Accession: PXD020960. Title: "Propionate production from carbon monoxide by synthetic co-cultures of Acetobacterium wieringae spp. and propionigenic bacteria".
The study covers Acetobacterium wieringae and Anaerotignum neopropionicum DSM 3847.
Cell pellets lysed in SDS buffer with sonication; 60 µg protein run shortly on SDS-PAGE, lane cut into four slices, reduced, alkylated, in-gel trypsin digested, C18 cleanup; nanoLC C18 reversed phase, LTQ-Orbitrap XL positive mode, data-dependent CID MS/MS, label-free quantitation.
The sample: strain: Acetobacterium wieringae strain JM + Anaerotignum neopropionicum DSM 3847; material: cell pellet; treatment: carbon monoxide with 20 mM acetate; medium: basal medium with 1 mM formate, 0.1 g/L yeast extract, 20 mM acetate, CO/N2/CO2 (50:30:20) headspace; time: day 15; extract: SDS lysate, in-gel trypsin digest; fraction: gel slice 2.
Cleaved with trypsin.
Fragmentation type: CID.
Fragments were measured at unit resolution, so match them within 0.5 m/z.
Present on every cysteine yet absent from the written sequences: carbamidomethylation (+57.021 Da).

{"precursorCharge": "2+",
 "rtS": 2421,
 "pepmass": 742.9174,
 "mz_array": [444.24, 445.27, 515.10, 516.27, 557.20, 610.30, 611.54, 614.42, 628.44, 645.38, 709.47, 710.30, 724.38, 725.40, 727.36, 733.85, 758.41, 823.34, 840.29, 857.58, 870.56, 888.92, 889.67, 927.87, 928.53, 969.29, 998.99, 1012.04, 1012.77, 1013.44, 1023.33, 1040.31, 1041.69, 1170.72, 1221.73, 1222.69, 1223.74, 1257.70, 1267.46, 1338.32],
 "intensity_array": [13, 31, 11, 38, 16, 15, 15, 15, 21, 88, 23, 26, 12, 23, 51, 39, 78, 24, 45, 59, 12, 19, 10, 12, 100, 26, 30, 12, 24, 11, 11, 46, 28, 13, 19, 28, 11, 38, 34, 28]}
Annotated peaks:
ion	m/z
y9	928.53
y6	645.38
y7	758.41
y8	857.58
b7	727.36
b10	1040.31
b8	840.29
precursor-H2O^2+	733.85
y5	516.27
y12	1257.70
b12	1267.46
y4	445.27
y10	1041.69
b9	969.29
b7-NH3	710.30
b8-NH3	823.34
b7-H2O	709.47
b6	628.44
b5	557.20
b6-H2O	610.30
b4	444.24
y11	1170.72
Matches:
* INSEIAVLEANIAK | 99%
Mods: none | Molecular formula: C65H113N17O22 | Error: -2.9 ppm | Explained intensity: 74% | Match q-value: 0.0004